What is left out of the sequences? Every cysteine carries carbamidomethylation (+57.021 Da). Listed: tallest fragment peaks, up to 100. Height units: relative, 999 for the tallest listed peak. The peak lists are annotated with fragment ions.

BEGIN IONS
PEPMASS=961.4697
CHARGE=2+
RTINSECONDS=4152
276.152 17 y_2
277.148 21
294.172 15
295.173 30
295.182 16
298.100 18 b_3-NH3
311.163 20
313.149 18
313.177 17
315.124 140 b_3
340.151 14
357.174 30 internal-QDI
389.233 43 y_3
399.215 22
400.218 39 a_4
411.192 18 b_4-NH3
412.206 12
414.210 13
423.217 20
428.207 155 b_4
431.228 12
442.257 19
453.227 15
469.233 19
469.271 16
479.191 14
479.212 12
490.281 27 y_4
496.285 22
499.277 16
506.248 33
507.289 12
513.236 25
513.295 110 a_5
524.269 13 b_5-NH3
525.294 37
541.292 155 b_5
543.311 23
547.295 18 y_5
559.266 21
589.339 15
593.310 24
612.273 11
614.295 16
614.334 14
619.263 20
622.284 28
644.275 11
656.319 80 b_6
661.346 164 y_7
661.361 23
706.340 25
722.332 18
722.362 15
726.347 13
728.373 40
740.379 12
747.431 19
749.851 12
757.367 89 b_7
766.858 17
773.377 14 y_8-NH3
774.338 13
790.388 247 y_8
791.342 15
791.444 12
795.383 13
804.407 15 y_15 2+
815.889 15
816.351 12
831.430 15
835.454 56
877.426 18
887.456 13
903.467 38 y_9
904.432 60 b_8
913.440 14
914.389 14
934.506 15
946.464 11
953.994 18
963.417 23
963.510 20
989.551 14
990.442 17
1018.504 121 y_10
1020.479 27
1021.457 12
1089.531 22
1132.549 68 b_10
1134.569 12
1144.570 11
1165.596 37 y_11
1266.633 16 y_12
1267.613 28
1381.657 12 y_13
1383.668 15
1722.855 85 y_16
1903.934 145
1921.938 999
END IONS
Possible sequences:
#1 AQDIIDTFDIEGGGTIEK - 0.50
#2 AQDILDTFDIEGGGTIEK - 0.50
I/L variants: identical fragment masses.
Precursor neutral mass: 1920.925 Da

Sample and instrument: The proteins were cleaved with trypsin.